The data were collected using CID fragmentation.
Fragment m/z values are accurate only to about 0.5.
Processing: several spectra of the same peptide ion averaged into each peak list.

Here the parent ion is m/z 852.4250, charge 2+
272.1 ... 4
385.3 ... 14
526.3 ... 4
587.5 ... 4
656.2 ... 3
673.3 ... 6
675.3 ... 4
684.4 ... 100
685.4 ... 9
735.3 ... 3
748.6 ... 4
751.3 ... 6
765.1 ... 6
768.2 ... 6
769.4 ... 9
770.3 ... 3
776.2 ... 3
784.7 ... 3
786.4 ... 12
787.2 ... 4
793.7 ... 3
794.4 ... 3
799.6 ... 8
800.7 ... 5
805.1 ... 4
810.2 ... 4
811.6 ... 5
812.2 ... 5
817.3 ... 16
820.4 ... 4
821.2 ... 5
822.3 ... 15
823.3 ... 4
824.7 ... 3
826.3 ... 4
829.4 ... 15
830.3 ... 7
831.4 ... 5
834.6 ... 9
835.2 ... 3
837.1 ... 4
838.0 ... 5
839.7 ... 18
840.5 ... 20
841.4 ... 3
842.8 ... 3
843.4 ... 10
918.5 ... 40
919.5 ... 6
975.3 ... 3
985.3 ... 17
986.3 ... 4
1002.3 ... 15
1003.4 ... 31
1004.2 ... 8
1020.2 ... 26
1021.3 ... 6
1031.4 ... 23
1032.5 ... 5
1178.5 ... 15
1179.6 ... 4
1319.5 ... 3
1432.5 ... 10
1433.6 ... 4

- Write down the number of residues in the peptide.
  Residue count: 14.

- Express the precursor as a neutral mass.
  Computed: 1702.835 Da. Method: (m/z − 1.00728) × 2.

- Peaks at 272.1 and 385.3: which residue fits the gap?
  A difference of 113.2 is observed; it matches leucine or isoleucine (L/I), residue mass 113.1.

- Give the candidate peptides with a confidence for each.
  FTNYFLAYPSDLPR [firm]

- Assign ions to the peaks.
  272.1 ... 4 y2
385.3 ... 14 y3
526.3 ... 4 b4
587.5 ... 4 n/a
656.2 ... 3 b5-17
673.3 ... 6 b5
675.3 ... 4 n/a
684.4 ... 100 y6
685.4 ... 9 y6 iso1
735.3 ... 3 n/a
748.6 ... 4 n/a
751.3 ... 6 n/a
765.1 ... 6 n/a
768.2 ... 6 n/a
769.4 ... 9 b6-17
770.3 ... 3 b6-17 iso1
776.2 ... 3 n/a
784.7 ... 3 n/a
786.4 ... 12 b6
787.2 ... 4 n/a
793.7 ... 3 n/a
794.4 ... 3 n/a
799.6 ... 8 n/a
800.7 ... 5 n/a
805.1 ... 4 n/a
810.2 ... 4 n/a
811.6 ... 5 n/a
812.2 ... 5 n/a
817.3 ... 16 n/a
820.4 ... 4 n/a
821.2 ... 5 n/a
822.3 ... 15 n/a
823.3 ... 4 n/a
824.7 ... 3 n/a
826.3 ... 4 n/a
829.4 ... 15 y7-18 or a7
830.3 ... 7 n/a
831.4 ... 5 n/a
834.6 ... 9 n/a
835.2 ... 3 n/a
837.1 ... 4 n/a
838.0 ... 5 n/a
839.7 ... 18 n/a
840.5 ... 20 b7-17
841.4 ... 3 b7-17 iso1
842.8 ... 3 n/a
843.4 ... 10 p-18^2
918.5 ... 40 y8
919.5 ... 6 y8 iso1
975.3 ... 3 n/a
985.3 ... 17 n/a
986.3 ... 4 n/a
1002.3 ... 15 n/a
1003.4 ... 31 b8-17
1004.2 ... 8 n/a
1020.2 ... 26 n/a
1021.3 ... 6 n/a
1031.4 ... 23 y9
1032.5 ... 5 y9 iso1
1178.5 ... 15 y10
1179.6 ... 4 y10 iso1
1319.5 ... 3 b11
1432.5 ... 10 n/a
1433.6 ... 4 n/a

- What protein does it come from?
  Lactoylglutathione lyase (glo1, Q09751), residues 202 to 215.

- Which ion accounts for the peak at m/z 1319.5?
  The m/z 1319.5 peak is b11, meaning the first 11 residues (FTNYFLAYPSD), charge 1+.

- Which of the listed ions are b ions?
  b4, b5, b6 and b11.